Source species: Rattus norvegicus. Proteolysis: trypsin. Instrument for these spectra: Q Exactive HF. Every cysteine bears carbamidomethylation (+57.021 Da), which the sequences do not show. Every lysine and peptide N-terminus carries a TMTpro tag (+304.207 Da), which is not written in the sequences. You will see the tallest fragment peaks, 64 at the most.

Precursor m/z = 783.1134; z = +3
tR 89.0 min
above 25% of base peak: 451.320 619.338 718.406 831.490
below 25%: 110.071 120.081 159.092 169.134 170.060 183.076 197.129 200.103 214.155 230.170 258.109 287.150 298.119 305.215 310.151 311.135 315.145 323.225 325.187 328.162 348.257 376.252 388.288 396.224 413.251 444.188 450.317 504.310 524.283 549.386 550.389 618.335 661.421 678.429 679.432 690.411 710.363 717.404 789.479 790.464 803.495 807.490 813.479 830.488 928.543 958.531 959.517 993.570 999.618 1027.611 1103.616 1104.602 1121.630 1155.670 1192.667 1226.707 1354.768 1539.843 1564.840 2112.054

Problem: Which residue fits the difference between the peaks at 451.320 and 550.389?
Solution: The difference is 99.069, which corresponds to valine (V), residue mass 99.068.

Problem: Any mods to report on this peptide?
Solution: Nope.

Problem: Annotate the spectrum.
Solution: y1 +K (451.320), y2 +V (550.389), y3 +E (679.432), y4 +Q (807.490), y5 +W (993.570), y6 +Q (1121.630), y7 +A (1192.667), b1 +A (376.252), b2 +Q (504.310), b3 +D (619.338), b4 +V (718.406), b5 +L (831.490), b6 +P (928.543), b7 +V (1027.611), b8 +Q (1155.670), b9 +A (1226.707), b10 +Q (1354.768), y3-H2O (661.421), y4-H2O (789.479), y4-NH3 (790.464), y6-H2O (1103.616), y6-NH3 (1104.602), b5-H2O (813.479), a1 (348.257), a4 (690.411), a5 (803.495), a7 (999.618), internal-PV-CO (169.134), internal-PV (197.129), internal-QA (200.103), internal-QE (258.109), internal-QW-CO (287.150), internal-QW (315.145), internal-PVQ (325.187), internal-QAQ (328.162), internal-PVQA (396.224), internal-WQE (444.188), internal-PVQAQ (524.283), internal-PVQAQW (710.363), imm. W (159.092), tag ion (305.215)

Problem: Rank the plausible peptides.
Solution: AQDVLPVQAQWQEVK
P(correct): 0.99

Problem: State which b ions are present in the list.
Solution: b1, b2, b3, b4, b5, b6, b7, b8, b9 and b10.